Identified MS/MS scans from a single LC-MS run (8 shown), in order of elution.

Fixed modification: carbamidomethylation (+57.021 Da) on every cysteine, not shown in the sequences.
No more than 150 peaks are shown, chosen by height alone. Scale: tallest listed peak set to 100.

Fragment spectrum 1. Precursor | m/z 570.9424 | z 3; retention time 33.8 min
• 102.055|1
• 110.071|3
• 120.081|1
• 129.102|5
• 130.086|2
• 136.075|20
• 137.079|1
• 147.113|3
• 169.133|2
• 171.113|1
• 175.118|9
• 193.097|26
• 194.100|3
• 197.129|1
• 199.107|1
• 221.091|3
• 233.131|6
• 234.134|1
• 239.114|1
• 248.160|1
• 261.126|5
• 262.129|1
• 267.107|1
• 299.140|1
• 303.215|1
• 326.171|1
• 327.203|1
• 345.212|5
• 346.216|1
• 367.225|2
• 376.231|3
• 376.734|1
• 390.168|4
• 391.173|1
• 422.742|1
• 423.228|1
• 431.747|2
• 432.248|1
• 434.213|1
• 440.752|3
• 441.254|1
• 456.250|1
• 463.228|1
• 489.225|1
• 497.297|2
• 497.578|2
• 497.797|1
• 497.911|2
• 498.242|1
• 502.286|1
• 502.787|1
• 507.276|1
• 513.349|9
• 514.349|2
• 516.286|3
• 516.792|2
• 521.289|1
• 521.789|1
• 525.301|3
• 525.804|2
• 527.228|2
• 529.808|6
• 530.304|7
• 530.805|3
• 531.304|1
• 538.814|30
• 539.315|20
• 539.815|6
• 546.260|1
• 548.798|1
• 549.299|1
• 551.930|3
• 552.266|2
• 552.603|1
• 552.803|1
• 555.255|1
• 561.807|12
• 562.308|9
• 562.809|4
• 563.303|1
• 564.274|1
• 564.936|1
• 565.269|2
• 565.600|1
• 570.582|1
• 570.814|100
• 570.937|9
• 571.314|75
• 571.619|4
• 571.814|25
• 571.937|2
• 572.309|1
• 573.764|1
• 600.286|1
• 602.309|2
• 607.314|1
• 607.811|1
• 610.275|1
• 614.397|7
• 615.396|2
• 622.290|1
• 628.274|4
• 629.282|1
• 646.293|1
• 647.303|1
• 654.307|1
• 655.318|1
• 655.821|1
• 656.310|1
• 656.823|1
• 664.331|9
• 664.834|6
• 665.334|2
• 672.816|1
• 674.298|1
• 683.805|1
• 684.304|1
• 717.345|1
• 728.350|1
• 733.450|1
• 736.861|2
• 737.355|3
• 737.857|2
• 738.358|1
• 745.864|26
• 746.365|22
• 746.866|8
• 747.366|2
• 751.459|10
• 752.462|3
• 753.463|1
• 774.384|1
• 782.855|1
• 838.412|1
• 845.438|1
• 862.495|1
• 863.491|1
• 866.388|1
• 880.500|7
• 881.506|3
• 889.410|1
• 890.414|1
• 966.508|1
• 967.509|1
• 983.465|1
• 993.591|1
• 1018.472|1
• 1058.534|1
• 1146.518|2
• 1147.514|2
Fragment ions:
193.097: a2
745.864: y12++
746.365: y12++ M+1
136.075: imm Y
570.937: prec+++
664.331: y11++
746.866: y12++ M+2
664.834: y11++ M+1
345.212: y3
129.102: y1-H2O
737.355: y12-NH3++
221.091: b2
194.100: a2 M+1
551.930: y13+++
147.113: y1
737.857: y12-NH3++ M+1
665.334: y11++ M+2
552.266: y13+++ M+1
736.861: y12-H2O++
747.366: y12++ M+3
130.086: y1-NH3
565.269: prec-NH3+++
497.578: y12+++
497.911: y12+++ M+1
602.309: y5
717.345: y6
137.079: imm Y M+1
552.603: y13+++ M+2
845.438: y7
564.936: prec-H2O+++
434.213: int YNR
655.318: y11-H2O++
655.821: y11-H2O++ M+1
346.216: y3 M+1
683.805: b11++
248.160: y2
102.055: imm E
866.388: b7
423.228: y7++
565.600: prec-NH3+++ M+1
738.358: y12-NH3++ M+2
654.307: b5
607.314: y10++
782.855: b13++
607.811: y10++ M+1
684.304: b11++ M+1
456.250: y4-NH3
498.242: y12+++ M+2
327.203: y3-H2O
489.225: b8-NH3++
555.255: b9++
Likeliest peptide: GYYNRPDKDEQPTK 99%
Backbone bonds with an ion: 11 of 13
Stretches of unproven order: P6-D7, E10-Q11
Probably mixed in: M[Oxidation]LEHTPIKR [z=2] - y1 175.118, b2 261.126, y2 303.215, b3 390.168, y4 513.349, b4 527.228, y5 614.397, b5 628.274, y6 751.459, b7 838.412, y7 880.500, b8 966.508, y8 993.591

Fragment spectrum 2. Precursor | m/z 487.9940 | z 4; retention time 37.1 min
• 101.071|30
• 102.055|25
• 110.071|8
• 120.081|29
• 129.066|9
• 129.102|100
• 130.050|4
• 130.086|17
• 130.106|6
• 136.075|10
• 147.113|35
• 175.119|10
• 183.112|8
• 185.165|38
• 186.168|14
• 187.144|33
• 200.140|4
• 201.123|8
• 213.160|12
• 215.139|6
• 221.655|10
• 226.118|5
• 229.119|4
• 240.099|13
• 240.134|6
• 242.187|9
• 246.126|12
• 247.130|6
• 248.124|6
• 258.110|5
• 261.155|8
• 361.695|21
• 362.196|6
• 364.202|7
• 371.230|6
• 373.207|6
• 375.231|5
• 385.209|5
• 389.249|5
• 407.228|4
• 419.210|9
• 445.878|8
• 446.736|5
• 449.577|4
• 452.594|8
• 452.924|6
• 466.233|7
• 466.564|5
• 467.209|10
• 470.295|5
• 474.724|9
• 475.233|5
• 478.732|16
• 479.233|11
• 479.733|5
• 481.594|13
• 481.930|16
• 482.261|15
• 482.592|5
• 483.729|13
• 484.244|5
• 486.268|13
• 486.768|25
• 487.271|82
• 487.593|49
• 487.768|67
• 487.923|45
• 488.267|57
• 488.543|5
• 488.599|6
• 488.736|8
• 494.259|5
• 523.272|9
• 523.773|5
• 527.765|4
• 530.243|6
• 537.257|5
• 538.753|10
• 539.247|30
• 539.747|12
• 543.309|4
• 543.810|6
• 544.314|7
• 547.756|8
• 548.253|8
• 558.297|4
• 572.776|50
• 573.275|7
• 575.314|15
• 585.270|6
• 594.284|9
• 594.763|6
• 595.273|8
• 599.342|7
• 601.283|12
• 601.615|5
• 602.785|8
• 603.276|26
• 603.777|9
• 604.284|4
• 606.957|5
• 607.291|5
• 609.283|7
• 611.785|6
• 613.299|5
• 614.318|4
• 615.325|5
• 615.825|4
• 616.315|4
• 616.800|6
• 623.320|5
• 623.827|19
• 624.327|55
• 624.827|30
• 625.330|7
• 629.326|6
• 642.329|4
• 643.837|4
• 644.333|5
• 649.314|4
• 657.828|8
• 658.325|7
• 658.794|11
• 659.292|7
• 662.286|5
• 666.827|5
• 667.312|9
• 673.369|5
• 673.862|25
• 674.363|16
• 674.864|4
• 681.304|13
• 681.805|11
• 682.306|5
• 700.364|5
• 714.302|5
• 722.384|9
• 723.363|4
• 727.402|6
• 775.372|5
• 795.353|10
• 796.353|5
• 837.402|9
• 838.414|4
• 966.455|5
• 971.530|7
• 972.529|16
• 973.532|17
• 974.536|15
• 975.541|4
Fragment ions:
129.102: y1-H2O
147.113: y1
539.247: y9-NH3++
101.071: imm Q
120.081: imm F
603.276: y10-NH3++
102.055: imm E
361.695: y6++
130.086: y1-NH3
575.314: y5
483.729: y8++
539.747: y9-NH3++ M+1
538.753: y9-H2O++
474.724: y8-H2O++
722.384: y6
603.777: y10-NH3++ M+1
242.187: b2
837.402: y7
667.312: y11-NH3++
419.210: y7++
261.155: y2
548.253: y9++ M+1
602.785: y10-H2O++
547.756: y9++
364.202: b6++
599.342: b5
362.196: y6++ M+1
727.402: b6
371.230: b3
611.785: y10++
130.106: y1-H2O M+1
470.295: b4
389.249: y3
966.455: y8
604.284: y10-NH3++ M+2
558.297: y5-NH3
Likeliest peptide: LKEVEQQQEDFGEKNK 99%
Backbone bonds with an ion: 13 of 15
Stretches of unproven order: L1-K2, G12-E13

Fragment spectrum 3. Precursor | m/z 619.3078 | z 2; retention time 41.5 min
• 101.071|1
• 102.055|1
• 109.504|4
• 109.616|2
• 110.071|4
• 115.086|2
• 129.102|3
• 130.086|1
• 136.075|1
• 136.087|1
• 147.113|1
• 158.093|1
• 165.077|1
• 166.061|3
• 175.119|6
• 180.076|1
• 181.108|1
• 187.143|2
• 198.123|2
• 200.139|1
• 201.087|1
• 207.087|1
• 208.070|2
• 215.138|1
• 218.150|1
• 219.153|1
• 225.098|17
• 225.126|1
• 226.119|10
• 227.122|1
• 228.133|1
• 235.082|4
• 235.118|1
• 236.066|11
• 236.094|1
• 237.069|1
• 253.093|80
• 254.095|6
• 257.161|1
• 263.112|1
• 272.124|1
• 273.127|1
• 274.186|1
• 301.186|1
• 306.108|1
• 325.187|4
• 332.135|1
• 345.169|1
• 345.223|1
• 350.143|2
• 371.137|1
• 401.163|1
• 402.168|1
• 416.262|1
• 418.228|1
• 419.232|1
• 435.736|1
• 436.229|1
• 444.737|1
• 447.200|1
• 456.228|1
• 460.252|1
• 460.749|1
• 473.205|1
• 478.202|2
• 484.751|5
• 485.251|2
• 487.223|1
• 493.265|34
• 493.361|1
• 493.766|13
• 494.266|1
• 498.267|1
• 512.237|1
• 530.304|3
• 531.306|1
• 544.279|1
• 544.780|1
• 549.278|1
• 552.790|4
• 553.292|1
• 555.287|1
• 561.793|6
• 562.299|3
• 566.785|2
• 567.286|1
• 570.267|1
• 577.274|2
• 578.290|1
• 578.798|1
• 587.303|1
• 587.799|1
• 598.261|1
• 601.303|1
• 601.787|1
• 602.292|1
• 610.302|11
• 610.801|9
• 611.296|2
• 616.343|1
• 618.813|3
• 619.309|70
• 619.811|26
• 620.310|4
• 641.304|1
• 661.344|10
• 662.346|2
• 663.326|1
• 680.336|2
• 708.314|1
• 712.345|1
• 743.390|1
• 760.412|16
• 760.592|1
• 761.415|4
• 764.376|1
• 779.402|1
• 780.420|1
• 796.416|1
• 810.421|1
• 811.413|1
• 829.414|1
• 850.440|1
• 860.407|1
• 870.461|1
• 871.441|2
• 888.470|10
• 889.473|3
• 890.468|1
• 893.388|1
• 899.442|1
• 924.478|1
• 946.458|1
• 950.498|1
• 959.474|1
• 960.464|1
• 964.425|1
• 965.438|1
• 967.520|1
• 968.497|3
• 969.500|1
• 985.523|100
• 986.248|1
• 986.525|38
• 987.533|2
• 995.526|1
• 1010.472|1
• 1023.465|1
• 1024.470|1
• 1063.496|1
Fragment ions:
985.523: y9
253.093: b2
619.309: prec++
986.525: y9 M+1
493.265: y9++
619.811: prec++ M+1
225.098: a2
760.412: y7
493.766: y9++ M+1
610.302: prec-H2O++
661.344: y6
888.470: y8
226.119: int PQ
610.801: prec-H2O++ M+1
175.119: y1
561.793: y10++
254.095: b2 M+1
484.751: y9-NH3++
110.071: imm H
761.415: y7 M+1
325.187: int PQV
235.082: b2-H2O
620.310: prec++ M+2
530.304: y5
889.473: y8 M+1
562.299: y10++ M+1
968.497: y9-NH3
662.346: y6 M+1
198.123: int PQ-CO
485.251: y9-NH3++ M+1
987.533: y9 M+2
577.274: b5
478.202: b4
871.441: y8-NH3
350.143: b3
200.139: int QV-CO
101.071: imm Q
345.223: y3
964.425: b9
416.262: y4
235.118: int HP
274.186: y2
549.278: a5
257.161: y2-NH3
969.500: y9-NH3 M+1
447.200: b8++
494.266: y9++ M+2
893.388: b8
228.133: int QV
1063.496: b10
227.122: int PQ M+1
531.306: y5 M+1
158.093: y1-NH3
708.314: b6
641.304: int PQVMNA
456.228: int PQVM
332.135: b3-H2O
570.267: int PQVMN
444.737: y8++
436.229: y8-NH3++
743.390: y7-NH3
Likeliest peptide: DHPQVMNAAVR 99%
Backbone bonds with an ion: 10 of 10
Stretches of unproven order: none

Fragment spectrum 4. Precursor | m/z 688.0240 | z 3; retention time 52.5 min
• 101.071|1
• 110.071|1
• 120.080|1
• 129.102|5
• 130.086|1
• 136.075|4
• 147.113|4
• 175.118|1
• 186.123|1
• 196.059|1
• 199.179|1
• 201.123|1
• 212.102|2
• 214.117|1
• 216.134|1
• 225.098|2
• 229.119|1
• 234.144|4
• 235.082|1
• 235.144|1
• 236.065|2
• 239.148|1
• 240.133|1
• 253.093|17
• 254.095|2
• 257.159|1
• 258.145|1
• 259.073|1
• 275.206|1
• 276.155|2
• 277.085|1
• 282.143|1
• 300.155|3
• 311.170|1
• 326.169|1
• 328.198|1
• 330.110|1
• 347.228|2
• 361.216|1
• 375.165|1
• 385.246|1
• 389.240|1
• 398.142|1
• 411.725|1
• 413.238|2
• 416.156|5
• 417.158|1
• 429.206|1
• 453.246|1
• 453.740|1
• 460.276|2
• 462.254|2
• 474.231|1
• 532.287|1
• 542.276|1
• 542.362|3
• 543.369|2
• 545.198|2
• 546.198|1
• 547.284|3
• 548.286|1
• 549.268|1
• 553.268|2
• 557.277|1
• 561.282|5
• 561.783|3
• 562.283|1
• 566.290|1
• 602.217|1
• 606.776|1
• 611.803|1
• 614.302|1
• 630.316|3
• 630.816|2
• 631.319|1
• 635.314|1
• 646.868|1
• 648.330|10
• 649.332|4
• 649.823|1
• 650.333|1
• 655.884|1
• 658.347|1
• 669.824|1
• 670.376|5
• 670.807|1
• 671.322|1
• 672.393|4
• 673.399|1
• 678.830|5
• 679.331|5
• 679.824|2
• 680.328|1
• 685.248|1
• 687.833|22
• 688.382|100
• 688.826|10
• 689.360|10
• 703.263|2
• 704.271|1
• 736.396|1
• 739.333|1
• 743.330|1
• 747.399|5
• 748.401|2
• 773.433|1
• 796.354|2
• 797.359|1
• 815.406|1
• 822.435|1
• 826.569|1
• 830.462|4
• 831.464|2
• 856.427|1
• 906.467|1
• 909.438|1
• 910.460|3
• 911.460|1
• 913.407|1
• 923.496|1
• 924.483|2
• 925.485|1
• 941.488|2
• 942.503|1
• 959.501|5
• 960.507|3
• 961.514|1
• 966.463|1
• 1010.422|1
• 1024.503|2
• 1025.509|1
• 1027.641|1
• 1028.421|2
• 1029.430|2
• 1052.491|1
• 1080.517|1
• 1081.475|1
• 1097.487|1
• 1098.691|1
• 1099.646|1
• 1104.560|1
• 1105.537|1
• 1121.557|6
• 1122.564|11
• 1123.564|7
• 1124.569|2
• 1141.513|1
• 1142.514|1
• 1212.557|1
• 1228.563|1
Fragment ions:
648.330: y6
1121.557: y10
747.399: y7
561.282: y10++
136.075: imm Y
649.332: y6 M+1
547.284: y5
561.783: y10++ M+1
630.316: y6-H2O
910.460: y8
462.254: b10-H2O++
1024.503: y9
748.401: y7 M+1
924.483: b10-NH3
923.496: b10-H2O
240.133: b2-NH3
631.319: y6-H2O M+1
911.460: y8 M+1
175.118: y1
375.165: int PNY
328.198: b3
649.823: b13-NH3++
925.485: b10-NH3 M+1
548.286: y5 M+1
258.145: int LGS
1025.509: y9 M+1
650.333: y6 M+2
562.283: y10++ M+2
411.725: b9-H2O++
566.290: b6-NH3
361.216: y3
611.803: y11++
120.080: b2-H2O++
239.148: b2-H2O
311.170: b3-NH3
736.396: b8-NH3
257.159: b2
101.071: a1
474.231: int PNYV
Likeliest peptide: QKAPGTLGSTPNYVTGEVSR 99%
Backbone bonds with an ion: 11 of 19
Stretches of unproven order: Q1-K2, P4-S9, G16-E17, V18-S19
Probably mixed in: DHYEGTPLDISK [z=2] - y1 147.113, y2 234.144, b2 253.093, y3 347.228, b3 416.156, b4 545.198, b5 602.217, y6 672.393, b6 703.263, y8 830.462, b8 913.407, y9 959.501, y10 1122.564, b10 1141.513

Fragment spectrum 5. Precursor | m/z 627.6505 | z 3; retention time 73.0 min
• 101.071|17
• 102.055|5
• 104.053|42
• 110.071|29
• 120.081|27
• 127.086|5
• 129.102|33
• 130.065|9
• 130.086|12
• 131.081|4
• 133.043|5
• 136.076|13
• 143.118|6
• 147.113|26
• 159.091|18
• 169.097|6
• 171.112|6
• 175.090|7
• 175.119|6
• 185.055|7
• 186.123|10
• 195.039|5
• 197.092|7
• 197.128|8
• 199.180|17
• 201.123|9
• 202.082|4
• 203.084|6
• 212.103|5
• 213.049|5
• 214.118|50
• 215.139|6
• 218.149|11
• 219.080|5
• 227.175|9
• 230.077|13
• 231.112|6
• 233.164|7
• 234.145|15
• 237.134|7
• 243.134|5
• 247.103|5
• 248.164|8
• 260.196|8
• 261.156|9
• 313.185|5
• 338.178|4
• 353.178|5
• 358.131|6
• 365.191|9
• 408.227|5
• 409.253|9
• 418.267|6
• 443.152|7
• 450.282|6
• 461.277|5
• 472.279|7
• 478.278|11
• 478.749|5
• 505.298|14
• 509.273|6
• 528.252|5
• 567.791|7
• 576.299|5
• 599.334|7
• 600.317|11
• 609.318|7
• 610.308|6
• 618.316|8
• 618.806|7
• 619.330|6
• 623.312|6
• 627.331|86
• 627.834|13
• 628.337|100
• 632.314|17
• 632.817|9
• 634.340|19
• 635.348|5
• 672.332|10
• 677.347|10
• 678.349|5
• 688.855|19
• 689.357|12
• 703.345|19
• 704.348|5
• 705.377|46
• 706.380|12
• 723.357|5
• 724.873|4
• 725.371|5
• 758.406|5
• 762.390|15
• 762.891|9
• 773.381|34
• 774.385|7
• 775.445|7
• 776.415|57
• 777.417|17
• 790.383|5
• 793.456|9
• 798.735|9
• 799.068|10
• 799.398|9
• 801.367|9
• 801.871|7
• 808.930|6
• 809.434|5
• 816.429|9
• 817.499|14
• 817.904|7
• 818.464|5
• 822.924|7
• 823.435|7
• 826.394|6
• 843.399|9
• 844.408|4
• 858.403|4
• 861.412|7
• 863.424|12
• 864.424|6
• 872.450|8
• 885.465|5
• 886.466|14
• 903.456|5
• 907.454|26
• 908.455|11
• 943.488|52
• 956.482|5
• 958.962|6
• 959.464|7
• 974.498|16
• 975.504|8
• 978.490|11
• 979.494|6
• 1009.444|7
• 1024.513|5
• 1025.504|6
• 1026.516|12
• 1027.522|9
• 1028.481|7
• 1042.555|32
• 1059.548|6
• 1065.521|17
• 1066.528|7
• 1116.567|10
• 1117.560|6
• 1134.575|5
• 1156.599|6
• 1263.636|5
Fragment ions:
776.415: y8
705.377: y7
104.053: imm M
129.102: y1-H2O
907.454: y9
147.113: y1
634.340: y6
703.345: b6
777.417: y8 M+1
1065.521: y11
974.498: b9
505.298: y5
130.086: y1-NH3
706.380: y7 M+1
908.455: y9 M+1
978.490: y10
816.429: b7
201.123: y4-NH3++
975.504: b9 M+1
1066.528: y11 M+1
231.112: b4++
418.267: y4
979.494: y10 M+1
956.482: b9-H2O
635.348: y6 M+1
704.348: b6 M+1
903.456: b8
758.406: y8-H2O
478.749: b9-H2O++
102.055: imm E
Likeliest peptide: MNKSELISAMAAESGLTK 99%
Backbone bonds with an ion: 11 of 17
Stretches of unproven order: M1-S4, E5-L6, G15-T17
Probably mixed in: VNVGLTYTFGGK [z=2] - b2 214.118, y3 261.156, b3 313.185, y4 408.227, y5 509.273, y6 672.332, y7 773.381, y8 886.466, y9 943.488, y10 1042.555, y11 1156.599

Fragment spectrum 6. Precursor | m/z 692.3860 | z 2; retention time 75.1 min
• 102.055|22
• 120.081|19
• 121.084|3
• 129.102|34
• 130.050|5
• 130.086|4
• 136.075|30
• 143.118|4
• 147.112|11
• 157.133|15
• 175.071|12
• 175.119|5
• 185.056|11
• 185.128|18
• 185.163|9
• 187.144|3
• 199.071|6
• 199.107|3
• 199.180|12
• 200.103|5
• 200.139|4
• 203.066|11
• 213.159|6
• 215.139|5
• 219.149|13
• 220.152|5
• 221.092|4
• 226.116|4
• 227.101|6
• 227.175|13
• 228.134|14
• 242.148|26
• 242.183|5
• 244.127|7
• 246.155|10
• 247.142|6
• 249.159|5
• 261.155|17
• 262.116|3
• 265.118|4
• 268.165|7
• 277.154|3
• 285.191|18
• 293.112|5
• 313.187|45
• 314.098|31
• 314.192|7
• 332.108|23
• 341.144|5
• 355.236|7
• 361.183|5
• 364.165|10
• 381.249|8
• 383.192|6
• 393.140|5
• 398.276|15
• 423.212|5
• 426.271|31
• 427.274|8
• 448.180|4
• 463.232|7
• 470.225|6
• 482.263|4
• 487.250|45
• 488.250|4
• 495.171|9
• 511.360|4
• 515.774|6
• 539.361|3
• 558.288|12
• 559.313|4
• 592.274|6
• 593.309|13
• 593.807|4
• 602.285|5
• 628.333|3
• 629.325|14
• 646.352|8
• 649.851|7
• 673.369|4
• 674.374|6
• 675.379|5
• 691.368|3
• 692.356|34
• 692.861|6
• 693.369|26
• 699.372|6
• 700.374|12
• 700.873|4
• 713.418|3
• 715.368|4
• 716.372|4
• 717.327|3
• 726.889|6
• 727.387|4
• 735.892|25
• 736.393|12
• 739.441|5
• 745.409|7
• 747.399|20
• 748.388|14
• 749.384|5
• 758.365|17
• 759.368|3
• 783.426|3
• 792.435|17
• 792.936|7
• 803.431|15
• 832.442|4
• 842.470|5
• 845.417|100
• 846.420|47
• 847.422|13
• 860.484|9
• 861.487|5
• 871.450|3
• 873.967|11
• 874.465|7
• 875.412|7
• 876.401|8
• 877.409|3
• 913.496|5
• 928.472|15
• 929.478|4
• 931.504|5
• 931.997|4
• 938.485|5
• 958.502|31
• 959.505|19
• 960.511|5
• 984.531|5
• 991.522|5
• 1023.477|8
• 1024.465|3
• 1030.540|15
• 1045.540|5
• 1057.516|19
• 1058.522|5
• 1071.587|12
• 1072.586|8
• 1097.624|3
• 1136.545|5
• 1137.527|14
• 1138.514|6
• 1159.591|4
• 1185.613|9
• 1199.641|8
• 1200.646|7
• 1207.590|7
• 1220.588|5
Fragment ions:
845.417: y8
846.420: y8 M+1
313.187: b4
129.102: y1-H2O
958.502: y9
426.271: b5
242.148: b3
102.055: imm E
959.505: y9 M+1
185.128: b2
285.191: a4
157.133: a2
398.276: a5
847.422: y8 M+2
1071.587: y10
147.112: y1
364.165: y3
1072.586: y10 M+1
381.249: int ILPG
1199.641: y12
427.274: b5 M+1
268.165: int LPG
463.232: y4
314.192: b4 M+1
355.236: int GAIL
1200.646: y12 M+1
592.274: y5
383.192: int PGVE
423.212: y8++
960.511: y9 M+2
200.103: int AGA
482.263: int PGVEV
130.086: y1-NH3
Likeliest peptide: IAGAILPGVEVCGK 99%
Backbone bonds with an ion: 9 of 13
Protein match: Penicillin-binding protein 2 (mrdA, A0A4Q5HDW5)
Residues: 528-541
Taxon: Bacteroides intestinalis
Stretches of unproven order: I1-A2, P7-V9, C12-G13
Probably mixed in: DSEYLATLKEGIEAAPENK [z=3] - b2 203.066, y2 261.155, b3 332.108, y4 487.250, b4 495.171, y5 558.288, y6 629.325, y7 758.365, y8 871.450, y9 928.472, y10 1057.516, y11 1185.613, b11 1207.590

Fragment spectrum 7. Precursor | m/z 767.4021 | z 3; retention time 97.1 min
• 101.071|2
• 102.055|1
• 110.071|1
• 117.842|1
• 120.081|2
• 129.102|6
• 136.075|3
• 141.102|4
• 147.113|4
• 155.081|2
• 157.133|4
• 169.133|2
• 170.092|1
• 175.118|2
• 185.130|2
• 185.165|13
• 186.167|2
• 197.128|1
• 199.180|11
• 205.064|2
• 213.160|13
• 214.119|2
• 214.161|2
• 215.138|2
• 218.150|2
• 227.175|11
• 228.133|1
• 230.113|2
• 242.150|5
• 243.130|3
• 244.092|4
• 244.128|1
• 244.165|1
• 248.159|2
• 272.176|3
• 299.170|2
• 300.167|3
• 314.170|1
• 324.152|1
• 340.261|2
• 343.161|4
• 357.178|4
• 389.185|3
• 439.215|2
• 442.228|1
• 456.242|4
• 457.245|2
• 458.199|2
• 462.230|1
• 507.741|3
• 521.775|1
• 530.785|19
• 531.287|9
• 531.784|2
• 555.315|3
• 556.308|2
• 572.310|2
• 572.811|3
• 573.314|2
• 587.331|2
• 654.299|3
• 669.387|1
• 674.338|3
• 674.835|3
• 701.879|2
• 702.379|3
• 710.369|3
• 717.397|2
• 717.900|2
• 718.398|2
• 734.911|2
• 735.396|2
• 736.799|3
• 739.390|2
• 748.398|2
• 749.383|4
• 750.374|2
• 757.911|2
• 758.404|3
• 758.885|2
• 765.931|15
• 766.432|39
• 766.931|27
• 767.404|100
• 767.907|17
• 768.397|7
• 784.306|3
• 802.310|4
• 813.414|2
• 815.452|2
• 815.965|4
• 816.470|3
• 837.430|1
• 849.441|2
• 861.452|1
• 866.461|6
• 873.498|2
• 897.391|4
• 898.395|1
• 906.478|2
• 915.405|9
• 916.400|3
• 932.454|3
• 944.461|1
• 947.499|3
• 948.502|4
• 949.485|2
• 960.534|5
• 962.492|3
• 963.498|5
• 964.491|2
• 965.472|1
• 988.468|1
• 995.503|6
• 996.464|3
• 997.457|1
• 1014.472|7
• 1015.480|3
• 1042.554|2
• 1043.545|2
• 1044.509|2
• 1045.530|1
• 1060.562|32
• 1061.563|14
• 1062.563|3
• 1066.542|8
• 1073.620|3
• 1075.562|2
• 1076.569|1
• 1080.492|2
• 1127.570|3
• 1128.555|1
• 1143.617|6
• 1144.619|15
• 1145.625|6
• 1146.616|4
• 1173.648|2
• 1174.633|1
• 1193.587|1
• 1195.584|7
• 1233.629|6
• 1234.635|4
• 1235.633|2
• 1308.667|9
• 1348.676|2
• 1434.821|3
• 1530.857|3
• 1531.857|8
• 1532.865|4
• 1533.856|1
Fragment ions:
767.404: prec+++
1060.562: y11
530.785: y11++
1061.563: y11 M+1
915.405: b9
531.287: y11++ M+1
1014.472: b10
129.102: y1-H2O
963.498: y10
897.391: b9-H2O
147.113: y1
802.310: b8
784.306: b8-H2O
916.400: b9 M+1
1015.480: b10 M+1
1062.563: y11 M+2
996.464: b10-H2O
1127.570: b11
906.478: y9
1043.545: y11-NH3
1042.554: y11-H2O
587.331: y12++
1173.648: y12
531.784: y11++ M+2
101.071: imm Q
248.159: y2
102.055: a1
521.775: y11-H2O++
898.395: b9-H2O M+1
Likeliest peptide: EDATQDAALVLLPGGTNTTALTK 90%
Backbone bonds with an ion: 9 of 22
Stretches of unproven order: E1-A8, G15-L21
Probably mixed in: AIGM[Oxidation]PVSICELIGR [z=2] - y1 175.118, b3 242.150, b4 389.185, y8 947.499, y10 1143.617

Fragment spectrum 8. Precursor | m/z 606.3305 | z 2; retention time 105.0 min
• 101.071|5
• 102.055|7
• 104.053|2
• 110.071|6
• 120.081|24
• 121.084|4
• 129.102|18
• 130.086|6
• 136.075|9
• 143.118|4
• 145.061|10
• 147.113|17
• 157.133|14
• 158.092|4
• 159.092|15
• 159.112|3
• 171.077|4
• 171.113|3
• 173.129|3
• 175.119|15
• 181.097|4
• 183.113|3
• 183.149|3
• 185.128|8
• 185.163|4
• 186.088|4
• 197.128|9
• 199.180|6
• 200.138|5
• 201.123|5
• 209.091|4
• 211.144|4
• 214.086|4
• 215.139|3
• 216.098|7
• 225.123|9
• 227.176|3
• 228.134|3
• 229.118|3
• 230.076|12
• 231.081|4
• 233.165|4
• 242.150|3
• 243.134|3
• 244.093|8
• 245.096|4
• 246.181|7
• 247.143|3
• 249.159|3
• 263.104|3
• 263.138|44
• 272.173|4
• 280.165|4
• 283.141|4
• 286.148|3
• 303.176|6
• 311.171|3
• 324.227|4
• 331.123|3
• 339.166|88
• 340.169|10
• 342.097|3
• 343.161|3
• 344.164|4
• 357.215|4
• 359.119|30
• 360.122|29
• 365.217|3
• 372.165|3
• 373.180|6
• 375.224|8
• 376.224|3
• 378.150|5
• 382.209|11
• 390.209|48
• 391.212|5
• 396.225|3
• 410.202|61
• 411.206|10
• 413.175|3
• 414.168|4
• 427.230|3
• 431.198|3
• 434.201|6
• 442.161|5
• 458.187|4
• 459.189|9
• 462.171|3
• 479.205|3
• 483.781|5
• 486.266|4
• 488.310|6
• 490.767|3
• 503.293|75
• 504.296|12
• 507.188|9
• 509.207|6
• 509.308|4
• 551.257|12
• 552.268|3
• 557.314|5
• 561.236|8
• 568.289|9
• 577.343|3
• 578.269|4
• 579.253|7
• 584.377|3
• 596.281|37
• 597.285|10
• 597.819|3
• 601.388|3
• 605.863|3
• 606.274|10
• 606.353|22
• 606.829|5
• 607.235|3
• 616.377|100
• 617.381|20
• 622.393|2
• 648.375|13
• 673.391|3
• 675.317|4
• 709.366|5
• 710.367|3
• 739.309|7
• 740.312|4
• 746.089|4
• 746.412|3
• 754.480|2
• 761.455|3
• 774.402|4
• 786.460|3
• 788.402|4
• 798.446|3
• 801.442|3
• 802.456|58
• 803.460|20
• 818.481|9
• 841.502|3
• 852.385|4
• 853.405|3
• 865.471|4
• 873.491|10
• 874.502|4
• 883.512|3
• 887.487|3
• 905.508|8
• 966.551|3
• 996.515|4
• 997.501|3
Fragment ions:
616.377: y5
339.166: b3
503.293: y4
410.202: b4
802.456: y6
390.209: y3
596.281: b5
617.381: y5 M+1
803.460: y6 M+1
175.119: y1
159.092: imm W
504.296: y4 M+1
382.209: a4
340.169: b3 M+1
597.285: b5 M+1
873.491: y7
411.206: b4 M+1
568.289: a5
197.128: a2
225.123: b2
216.098: int SQ
579.253: b5-NH3
373.180: y3-NH3
303.176: y2
199.180: int II-CO
101.071: imm Q
391.212: y3 M+1
201.123: int IS
709.366: b6
200.138: int LN-CO
486.266: y4-NH3
186.088: int NA
874.502: y7 M+1
158.092: y1-NH3
578.269: b5-H2O
311.171: a3
183.113: int IS-H2O
228.134: int LN
173.129: int IS-CO
597.819: prec-NH3++
227.176: int II
372.165: int NAW
710.367: b6 M+1
286.148: y2-NH3
Likeliest peptide: [Gln->pyro-Glu]-QLNAWIISQR 99%
Backbone bonds with an ion: 8 of 9
Stretches of unproven order: Q1-L2

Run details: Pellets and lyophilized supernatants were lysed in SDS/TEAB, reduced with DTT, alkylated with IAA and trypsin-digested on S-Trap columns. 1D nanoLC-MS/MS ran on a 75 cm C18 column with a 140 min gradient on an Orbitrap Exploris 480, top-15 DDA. Enzyme: trypsin. Instrument: Orbitrap Exploris 480; fragmentation: HCD.